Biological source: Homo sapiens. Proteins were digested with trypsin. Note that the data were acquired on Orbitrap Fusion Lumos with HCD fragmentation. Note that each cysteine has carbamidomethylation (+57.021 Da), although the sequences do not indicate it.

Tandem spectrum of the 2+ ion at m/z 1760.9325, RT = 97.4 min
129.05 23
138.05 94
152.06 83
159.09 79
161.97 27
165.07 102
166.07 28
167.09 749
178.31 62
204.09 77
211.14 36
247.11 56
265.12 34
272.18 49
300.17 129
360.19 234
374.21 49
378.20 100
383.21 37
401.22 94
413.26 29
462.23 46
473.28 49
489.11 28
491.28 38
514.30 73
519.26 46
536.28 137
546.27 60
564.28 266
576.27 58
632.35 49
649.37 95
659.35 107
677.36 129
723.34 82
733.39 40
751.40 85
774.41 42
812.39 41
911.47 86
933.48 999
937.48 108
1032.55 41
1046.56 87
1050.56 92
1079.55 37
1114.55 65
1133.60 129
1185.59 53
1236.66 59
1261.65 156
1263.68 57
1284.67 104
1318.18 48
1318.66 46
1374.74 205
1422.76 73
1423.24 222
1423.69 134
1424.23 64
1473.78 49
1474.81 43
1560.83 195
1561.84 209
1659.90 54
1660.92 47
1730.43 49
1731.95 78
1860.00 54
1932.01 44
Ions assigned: y4 (462.23), y5 +N (576.27), y6 +F (723.34), y8 +PI (933.48), y9 +I (1046.56), y10 +S (1133.60), y11 +Q (1261.65), y12 +I (1374.74), y14 +SV (1560.83), y15 +V (1659.90), y26++ (1422.76), b2 +YT (265.12), b3 +L (378.20), b4 +W (564.28), b5 +I (677.36), b6 +P (774.41), b8 +LY (1050.56), b2-H2O (247.11), b3-H2O (360.19), b4-H2O (546.27), b5-H2O (659.35), b8-H2O (1032.55), a4 (536.28), a5 (649.37), internal-IP (211.14), internal-LW-CO (272.18), internal-LW (300.17), internal-PLY (374.21), internal-TLW (401.22), imm. W (159.09), y14 iso1 (1561.84)
Candidate peptides:
1. YTLWIPLYPLGCLAEAVSVIQSIPIFNETGR (prob. 98%)
PTMs: only the fixed ones; Formula: C165H254N38O45S; Theoretical neutral mass: 3519.8476 Da; Error: +0.8 ppm; Bond coverage: 16 of 30; Protein: Very-long-chain (3R)-3-hydroxyacyl-CoA dehydratase 3 (HACD3, Q9P035); Species: Homo sapiens; Neutral mass: 3519.850 Da; Residues whose order the peaks leave open: Y1-T2, L7-Y8, P9-A16, S18-V19, P24-I25, E28-R31